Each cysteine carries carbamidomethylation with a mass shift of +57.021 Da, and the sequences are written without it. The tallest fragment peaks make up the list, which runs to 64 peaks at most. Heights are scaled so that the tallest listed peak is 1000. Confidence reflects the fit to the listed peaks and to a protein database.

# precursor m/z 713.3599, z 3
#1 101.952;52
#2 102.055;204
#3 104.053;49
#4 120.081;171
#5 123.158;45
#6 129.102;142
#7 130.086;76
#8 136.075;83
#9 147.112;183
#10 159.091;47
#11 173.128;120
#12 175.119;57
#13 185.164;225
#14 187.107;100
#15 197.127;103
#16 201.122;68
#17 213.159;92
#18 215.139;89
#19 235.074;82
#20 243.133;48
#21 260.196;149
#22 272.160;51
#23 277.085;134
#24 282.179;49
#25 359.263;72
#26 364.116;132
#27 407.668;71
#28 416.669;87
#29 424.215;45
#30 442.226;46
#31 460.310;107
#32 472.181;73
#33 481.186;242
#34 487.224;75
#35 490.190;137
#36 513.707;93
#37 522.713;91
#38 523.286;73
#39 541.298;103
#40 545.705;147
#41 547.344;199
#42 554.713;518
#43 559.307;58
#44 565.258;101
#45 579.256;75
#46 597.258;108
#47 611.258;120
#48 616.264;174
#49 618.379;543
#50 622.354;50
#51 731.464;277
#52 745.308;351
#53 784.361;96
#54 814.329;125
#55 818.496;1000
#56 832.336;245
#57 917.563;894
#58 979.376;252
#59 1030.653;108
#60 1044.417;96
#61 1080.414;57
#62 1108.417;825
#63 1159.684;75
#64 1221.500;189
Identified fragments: imm. E = 102.055, imm. M = 104.053, y1-H2O = 129.102, y1-NH3 = 130.086, y1 = 147.112, int SL-CO = 173.128, int IV-CO = 185.164, int VS = 187.107, int SL = 201.122, int IV = 213.159, int EI-CO = 215.139, int SM(+15.99) = 235.074, int EI = 243.133, y2 = 260.196, int SLA = 272.160, int M(+15.99)E = 277.085, y3 = 359.263, int ESM(+15.99) = 364.116, b7-H2O++ = 407.668, b7++ = 416.669, y4 = 460.310, b8-H2O++ = 481.186, b4 = 487.224, b8++ = 490.190, b9-H2O++ = 545.705, y5 = 547.344, b9++ = 554.713, b10++ = 611.258, b5 = 616.264, y6 = 618.379, y7 = 731.464, b6 = 745.308, b7-H2O = 814.329, y8 = 818.496, b7 = 832.336, y9 = 917.563, b8 = 979.376, y10 = 1030.653, b9-CH4SO = 1044.417, b9 = 1108.417, y11 = 1159.684, b10 = 1221.500
Plausible peptides: {"SRNEEESM(+15.99)EIVSLASTVLK": "firm"}
Formula: C88H152N24O35S | Monoisotopic mass: 2137.0573 Da | Matched intensity: 84%

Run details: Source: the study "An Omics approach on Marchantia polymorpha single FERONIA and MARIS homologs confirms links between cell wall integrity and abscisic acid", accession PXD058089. Sample: Marchantia polymorpha. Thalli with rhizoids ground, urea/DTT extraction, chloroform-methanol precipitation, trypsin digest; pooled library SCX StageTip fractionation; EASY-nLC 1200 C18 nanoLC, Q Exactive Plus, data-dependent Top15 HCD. The sample: run type: fraction series; material: thallus with rhizoids; pooled conditions: Tak-1, Tak-2, Mpfer-1, Mpmri-1; extract: strong cation exchange fractionation; fraction: SCX fraction 8. Enzyme used for proteolysis: trypsin. Fragmentation was carried out by HCD, with Q Exactive Plus as the instrument.